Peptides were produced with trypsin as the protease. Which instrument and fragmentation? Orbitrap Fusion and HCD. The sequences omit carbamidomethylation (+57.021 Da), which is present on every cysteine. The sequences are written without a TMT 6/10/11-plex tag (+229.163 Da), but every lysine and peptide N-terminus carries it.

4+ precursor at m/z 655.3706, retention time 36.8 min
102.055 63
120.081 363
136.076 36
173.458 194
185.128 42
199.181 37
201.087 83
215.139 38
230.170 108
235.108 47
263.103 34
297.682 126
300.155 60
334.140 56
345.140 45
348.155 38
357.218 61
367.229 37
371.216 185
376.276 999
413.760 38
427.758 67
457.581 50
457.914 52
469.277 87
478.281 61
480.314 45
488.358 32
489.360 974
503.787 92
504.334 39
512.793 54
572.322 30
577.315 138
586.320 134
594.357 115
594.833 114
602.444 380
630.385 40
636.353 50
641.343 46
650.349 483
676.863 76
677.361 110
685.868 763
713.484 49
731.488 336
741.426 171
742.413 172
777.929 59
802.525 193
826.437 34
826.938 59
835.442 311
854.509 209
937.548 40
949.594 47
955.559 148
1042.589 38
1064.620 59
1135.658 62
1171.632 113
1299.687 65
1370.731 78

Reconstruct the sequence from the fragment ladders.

The precursor m/z of 655.3706 at charge 4+ translates to a neutral mass of 2617.453 Da.

In the y series, reading runs from the C-terminus and begins at water plus a proton (19.018):
y1 376.276: +357.258 = K(+229.16)
y2 489.360: +113.084 = L/I
y3 602.444: +113.084 = L/I
y4 731.488: +129.044 = E
y5 802.525: +71.037 = A
y6 949.594: +147.069 = F
y7 1064.620: +115.026 = D
y8 1135.658: +71.038 = A
Taking the last y ion from MH+ leaves 1482.80 = an unread stretch

Beginning at a proton (1.007), read the b ions from the N-terminus:
b1 367.229: +366.222 = H with the terminal +229.16
b2 480.314: +113.085 = L/I
b3 594.357: +114.043 = N
b4 741.426: +147.069 = F
b5 854.509: +113.083 = L/I
b6 955.559: +101.050 = T
b7 1042.589: +87.030 = S
b8 1171.632: +129.043 = E
b9 1299.687: +128.055 = Q
b10 1370.731: +71.044 = A

The complement of y 1135.658 lies 113.08 from b 1370.731: L/I

The matched peptide reads HLNFLTSEQALADFAELIK and has a calculated mass of 2617.452 Da. These steps cannot tell L from I.

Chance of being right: 99%
Fragment annotation:
immonium E 102.055
immonium F 120.081
int(AL) 185.128
int(AE) 201.087
int(LT) 215.139
whole tag 230.170
int(DF-CO) 235.108
int(DF) 263.103
b3²⁺ 297.682
int(LAD) 300.155
int(ADF) 334.140
int(SEQ) 345.140
int(FAE) 348.155
b1 367.229
b4²⁺ 371.216
y1 376.276
b5²⁺ 427.758
b6-H2O²⁺ 469.277
b6²⁺ 478.281
b2 480.314
y2 489.360
b7-H2O²⁺ 512.793
b8-H2O²⁺ 577.315
b8²⁺ 586.320
b3 594.357
y3 602.444
b9-H2O²⁺ 641.343
b9²⁺ 650.349
b10-H2O²⁺ 676.863
b10-NH3²⁺ 677.361
b10²⁺ 685.868
y4 731.488
b4 741.426
b11²⁺ 742.413
b12²⁺ 777.929
y5 802.525
b13-H2O²⁺ 826.437
b13-H2O²⁺ M+1 826.938
b13²⁺ 835.442
b5 854.509
b6-H2O 937.548
y6 949.594
b6 955.559
b7 1042.589
y7 1064.620
y8 1135.658
b8 1171.632
b9 1299.687
b10 1370.731